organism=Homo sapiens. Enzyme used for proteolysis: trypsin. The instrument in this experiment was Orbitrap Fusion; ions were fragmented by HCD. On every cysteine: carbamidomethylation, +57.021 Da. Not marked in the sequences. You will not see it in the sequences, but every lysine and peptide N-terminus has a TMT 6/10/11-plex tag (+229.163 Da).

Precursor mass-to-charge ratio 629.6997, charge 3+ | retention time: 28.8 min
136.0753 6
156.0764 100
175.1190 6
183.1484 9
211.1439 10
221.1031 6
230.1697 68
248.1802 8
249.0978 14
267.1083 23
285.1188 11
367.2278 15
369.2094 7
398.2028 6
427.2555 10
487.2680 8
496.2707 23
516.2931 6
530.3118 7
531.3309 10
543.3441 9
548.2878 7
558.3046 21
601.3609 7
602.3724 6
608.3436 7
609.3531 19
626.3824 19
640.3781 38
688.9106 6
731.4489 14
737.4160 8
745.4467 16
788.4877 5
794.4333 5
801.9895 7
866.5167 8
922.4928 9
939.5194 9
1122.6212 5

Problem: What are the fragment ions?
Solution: y1 +H 156.0764, y2 +E 285.1188, y3 +L 398.2028, y5 +PL 608.3436, b1 +H 367.2278, b2 +E 496.2707, b3 +L 609.3531, b4 +Q 737.4160, b4²⁺ 369.2094, b5 +G 794.4333, b6 +Q 922.4928, b7²⁺ +K 640.3781, b8²⁺ +P 688.9106, b9²⁺ +L 745.4467, b10²⁺ +L 801.9895, b11²⁺ +E 866.5167, y2-H2O 267.1083, int. PL-CO 183.1484, int. PL 211.1439, int. GQK 543.3441, cleaved tag 230.1697

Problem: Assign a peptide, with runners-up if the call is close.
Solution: HELQGQKPLLEH (0.99)

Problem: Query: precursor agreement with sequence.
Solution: The deviation from the calculated m/z of 629.6999 is -0.4 ppm.

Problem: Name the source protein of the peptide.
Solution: Protein FAM114A2 (FAM114A2, Q9NRY5), residues 494 to 505.

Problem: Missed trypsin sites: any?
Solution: Zero missed sites.